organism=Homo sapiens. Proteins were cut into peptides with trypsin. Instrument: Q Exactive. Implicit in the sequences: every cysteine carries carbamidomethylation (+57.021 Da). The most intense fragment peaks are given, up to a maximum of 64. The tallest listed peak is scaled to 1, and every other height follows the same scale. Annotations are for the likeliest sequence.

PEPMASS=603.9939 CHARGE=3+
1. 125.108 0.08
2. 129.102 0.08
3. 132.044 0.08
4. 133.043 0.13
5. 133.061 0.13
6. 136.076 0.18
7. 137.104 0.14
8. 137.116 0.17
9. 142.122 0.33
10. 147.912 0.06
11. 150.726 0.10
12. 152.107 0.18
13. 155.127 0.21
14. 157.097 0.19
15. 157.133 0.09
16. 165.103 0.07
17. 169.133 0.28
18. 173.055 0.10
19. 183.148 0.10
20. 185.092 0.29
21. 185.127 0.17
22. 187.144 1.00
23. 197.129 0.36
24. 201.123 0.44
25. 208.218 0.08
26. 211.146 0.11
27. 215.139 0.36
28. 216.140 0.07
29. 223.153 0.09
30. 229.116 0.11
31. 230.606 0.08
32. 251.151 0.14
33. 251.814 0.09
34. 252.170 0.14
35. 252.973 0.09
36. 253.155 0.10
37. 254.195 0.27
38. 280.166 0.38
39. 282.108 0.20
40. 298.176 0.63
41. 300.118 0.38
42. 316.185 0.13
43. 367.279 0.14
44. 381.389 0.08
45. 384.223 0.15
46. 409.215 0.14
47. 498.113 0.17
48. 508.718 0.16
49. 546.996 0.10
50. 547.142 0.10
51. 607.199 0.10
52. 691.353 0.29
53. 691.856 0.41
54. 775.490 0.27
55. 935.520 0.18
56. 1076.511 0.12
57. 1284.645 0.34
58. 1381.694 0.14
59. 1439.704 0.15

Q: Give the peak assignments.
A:
155.13  y1 +K[Label:13C(6)15N(2)]
254.20  y2 +V
367.28  y3 +L
775.49  y7
935.52  y8 +C
1284.65  y11 +SDF
1381.69  y12 +P
691.35  y12++
215.14  b2 +LT
316.19  b3 +T
137.12  y1-H2O
197.13  b2-H2O
298.18  b3-H2O
187.14  a2
282.11  PSD-H2O internal
300.12  PSD internal
133.04  Imm-C(cam)
691.86  y12++ M+1

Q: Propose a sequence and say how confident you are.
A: LTTLPSDFCGLTHLVK[Label:13C(6)15N(2)] (prob. 0.99)

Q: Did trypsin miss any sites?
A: The peptide contains none.

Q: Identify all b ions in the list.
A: b2 and b3.